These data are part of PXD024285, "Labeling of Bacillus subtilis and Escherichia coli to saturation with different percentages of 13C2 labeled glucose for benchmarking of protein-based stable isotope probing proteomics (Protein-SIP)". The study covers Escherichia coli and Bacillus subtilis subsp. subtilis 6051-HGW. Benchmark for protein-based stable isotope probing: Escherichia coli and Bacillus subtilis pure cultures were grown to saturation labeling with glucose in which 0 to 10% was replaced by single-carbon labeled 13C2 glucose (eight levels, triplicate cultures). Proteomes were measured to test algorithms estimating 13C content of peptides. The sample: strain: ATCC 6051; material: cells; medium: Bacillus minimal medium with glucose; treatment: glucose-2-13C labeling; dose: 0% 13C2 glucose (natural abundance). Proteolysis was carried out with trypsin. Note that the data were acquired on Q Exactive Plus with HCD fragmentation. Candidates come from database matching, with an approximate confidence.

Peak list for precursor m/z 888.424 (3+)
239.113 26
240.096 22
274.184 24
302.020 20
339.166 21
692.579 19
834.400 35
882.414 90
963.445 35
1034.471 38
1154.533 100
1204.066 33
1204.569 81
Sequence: QQVEEQINRFDELAENSTEEVR (90%)
Modifications: none
Calculated monoisotopic mass: 2662.2471 Da
Matched intensity: 93%
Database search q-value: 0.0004
Precursor neutral mass: 2662.250 Da
Order not fixed by the main ion series: E4-L13, N16-E20, V21-R22
Peak identities:
274.184  y2 +VR
834.400  y7
963.445  y8 +E
1034.471  y9 +A
1154.533  y19²⁺
1204.066  y20²⁺ +V
239.113  b2-H2O
240.096  b2-NH3
339.166  b3-NH3
882.414  prec-H2O³⁺
1204.569  y20²⁺ M+1